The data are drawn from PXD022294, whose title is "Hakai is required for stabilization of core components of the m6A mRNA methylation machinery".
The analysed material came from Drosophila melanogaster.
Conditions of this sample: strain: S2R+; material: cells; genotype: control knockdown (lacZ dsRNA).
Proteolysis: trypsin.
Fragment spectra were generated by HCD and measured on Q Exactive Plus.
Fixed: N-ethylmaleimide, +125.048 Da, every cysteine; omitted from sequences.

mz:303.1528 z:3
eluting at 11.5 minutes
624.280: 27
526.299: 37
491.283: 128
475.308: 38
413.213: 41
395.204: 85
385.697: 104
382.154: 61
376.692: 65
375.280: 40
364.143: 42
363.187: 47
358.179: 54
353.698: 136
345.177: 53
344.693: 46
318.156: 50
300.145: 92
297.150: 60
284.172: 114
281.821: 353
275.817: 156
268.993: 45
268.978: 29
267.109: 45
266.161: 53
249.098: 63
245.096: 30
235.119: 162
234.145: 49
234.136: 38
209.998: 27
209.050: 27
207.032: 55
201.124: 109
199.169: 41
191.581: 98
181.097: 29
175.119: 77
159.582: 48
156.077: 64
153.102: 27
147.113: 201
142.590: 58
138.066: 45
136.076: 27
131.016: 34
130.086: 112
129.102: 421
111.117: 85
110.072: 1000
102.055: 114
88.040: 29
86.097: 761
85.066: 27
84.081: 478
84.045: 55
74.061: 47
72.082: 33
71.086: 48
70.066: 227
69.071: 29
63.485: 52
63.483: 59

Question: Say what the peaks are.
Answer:
70.066	imm(P)
74.061	y1²⁺
84.045	imm(E-H2O)
84.081	imm(K-NH3)
86.097	imm(L/I)
102.055	imm(E)
110.072	imm(H)
129.102	y1-H2O
130.086	y1-NH3
142.590	y2²⁺
147.113	y1
191.581	b3²⁺
235.119	b2
245.096	int. PM(+15.99)
249.098	int. EH-H2O
266.161	y2-H2O
267.109	int. EH
281.821	precursor-CH4SO³⁺
284.172	y2
297.150	precursor-H2O³⁺
318.156	b3-CH4SO
353.698	y6-CH4SO²⁺
358.179	int. PM(+15.99)L
364.143	b3-H2O
376.692	y6-H2O²⁺
382.154	b3
385.697	y6²⁺
395.204	y3-H2O
413.213	y3
526.299	y4
624.280	b5

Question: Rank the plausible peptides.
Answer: HPM(+15.99)LEHK
Estimated probability: 0.99